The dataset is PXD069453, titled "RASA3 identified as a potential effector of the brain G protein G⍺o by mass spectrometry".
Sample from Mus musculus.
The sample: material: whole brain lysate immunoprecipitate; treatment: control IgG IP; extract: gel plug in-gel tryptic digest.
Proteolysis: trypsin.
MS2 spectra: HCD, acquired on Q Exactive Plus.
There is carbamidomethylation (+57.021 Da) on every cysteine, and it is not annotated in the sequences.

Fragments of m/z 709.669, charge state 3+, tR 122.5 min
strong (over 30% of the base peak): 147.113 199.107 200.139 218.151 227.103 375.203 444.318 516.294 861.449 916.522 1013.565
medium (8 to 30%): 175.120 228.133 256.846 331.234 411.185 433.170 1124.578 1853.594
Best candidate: NLFMQM[Oxidation]GM[Oxidation]EPSENAAIIAK
How sure: outside chance, 35%
Not ruled out: NLFM[Oxidation]QM[Oxidation]GMEPSENAAIIAK, outside chance, 30%; NLFM[Oxidation]QMGM[Oxidation]EPSENAAIIAK, outside chance, 25%
Protein's organism: Mus musculus | Observed mass: 2125.985 Da
Annotated peaks for the first candidate: 147.113 = y(1) | 218.151 = y(2) | 331.234 = y(3) | 444.318 = y(4) | 1013.565 = y(10) | 228.133 = b(2) | 375.203 = b(3) | 200.139 = a(2) | 199.107 = int(EP-28) | 227.103 = int(EP)